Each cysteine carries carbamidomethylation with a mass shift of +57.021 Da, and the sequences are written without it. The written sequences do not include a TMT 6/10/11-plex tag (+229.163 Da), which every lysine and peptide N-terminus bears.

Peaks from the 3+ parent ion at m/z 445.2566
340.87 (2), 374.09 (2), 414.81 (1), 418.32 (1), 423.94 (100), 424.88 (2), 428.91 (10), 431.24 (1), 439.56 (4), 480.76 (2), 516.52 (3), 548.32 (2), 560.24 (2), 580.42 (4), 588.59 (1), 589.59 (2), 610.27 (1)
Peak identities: no assignments
Possible identities: unknown

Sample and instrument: The material is from Saccharomyces cerevisiae. Sample conditions: run type: fraction series; method: TMT 2-plex, multinotch SPS-MS3, Orbitrap Fusion; fraction: fraction 1. Fragment tolerance: 0.5 m/z.